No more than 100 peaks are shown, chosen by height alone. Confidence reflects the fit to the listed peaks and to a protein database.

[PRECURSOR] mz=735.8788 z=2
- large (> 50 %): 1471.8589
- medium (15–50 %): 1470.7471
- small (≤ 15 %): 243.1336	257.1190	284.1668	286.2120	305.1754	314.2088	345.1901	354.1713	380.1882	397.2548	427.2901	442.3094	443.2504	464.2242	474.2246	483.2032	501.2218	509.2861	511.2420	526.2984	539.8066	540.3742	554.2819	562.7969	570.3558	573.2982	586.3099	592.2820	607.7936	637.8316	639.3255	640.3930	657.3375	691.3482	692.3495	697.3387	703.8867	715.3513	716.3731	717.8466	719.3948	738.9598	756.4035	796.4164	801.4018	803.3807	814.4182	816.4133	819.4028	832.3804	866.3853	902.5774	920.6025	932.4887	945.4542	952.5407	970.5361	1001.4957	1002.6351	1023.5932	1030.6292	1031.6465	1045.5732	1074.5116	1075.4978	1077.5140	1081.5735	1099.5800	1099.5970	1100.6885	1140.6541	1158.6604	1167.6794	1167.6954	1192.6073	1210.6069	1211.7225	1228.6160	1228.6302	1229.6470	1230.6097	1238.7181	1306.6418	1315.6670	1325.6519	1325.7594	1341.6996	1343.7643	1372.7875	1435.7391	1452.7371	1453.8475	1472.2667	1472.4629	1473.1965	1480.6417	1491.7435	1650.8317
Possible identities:
#1 ELEEK(hib)VMELHK, 0.40
Measured neutral mass: 1469.743 Da
Assignments: 243.1336 = b2, 397.2548 = y3, 464.2242 = b7-H2O^2+, 483.2032 = b4-H2O, 501.2218 = b4, 526.2984 = y4, 639.3255 = y5-H2O, 657.3375 = y5, 697.3387 = b5-H2O, 715.3513 = b5, 756.4035 = y6, 814.4182 = b6, 945.4542 = b7, 970.5361 = y7, 1081.5735 = y8-H2O, 1099.5800 = y8, 1210.6069 = y9-H2O, 1228.6160 = y9, 1306.6418 = b10-H2O, 1341.6996 = y10, 1470.7471 = prec

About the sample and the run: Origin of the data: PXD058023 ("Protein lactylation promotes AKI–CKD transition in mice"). The sample was taken from Mus musculus. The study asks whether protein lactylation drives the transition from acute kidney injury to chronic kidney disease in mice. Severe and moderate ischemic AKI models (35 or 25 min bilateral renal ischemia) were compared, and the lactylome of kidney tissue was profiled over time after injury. The digest was prepared with trypsin. The data come from timsTOF Pro. Charge deconvolution was applied to those fragments whose charge was readable.